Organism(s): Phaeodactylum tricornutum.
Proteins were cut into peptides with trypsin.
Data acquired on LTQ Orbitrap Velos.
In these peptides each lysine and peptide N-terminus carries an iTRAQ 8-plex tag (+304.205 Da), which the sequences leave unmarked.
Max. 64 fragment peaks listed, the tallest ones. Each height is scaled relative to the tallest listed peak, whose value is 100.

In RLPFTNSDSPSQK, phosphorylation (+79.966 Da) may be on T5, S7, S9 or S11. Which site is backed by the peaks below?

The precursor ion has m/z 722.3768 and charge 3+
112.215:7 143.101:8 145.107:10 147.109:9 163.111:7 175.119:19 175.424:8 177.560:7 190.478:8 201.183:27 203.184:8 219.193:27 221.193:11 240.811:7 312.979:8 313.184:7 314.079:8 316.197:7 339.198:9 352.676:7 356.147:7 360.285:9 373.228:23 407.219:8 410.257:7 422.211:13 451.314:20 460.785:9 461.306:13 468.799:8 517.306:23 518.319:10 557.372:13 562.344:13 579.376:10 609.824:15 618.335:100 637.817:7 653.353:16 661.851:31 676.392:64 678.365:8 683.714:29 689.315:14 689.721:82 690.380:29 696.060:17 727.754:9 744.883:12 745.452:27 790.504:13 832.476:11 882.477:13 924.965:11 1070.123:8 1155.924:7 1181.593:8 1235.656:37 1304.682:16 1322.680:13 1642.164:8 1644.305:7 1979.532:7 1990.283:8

y4^2 at 422.211, b9^2 at 661.851 and b9 at 1322.680 can be explained by S11 but not by S9. ion(s): b8^2 at 618.335, b9^2 at 661.851 and b8 at 1235.656 | fits: S11 | does not fit: S7. Evidence: b8^2 at 618.335, b9^2 at 661.851 and b8 at 1235.656. Fits S11. Does not fit T5. The site is S11, and the peptide is written RLPFTNSDSPS(+79.97)QK.

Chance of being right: 0.99
Identified fragments: {"y1": 451.31, "y2": 579.38, "y4^2": 422.21, "b1": 461.31, "b6^2": 517.31, "b8": 1235.66, "b8^2": 618.34, "b9": 1322.68, "b9^2": 661.85, "y2-17": 562.34, "y4-98": 745.45, "y4-98^2": 373.23, "y5-98": 832.48, "b2-17": 557.37, "b8-17^2": 609.82, "b9-18": 1304.68, "b9-17^2": 653.35, "b11-98^2": 744.88, "p-98^3": 689.72}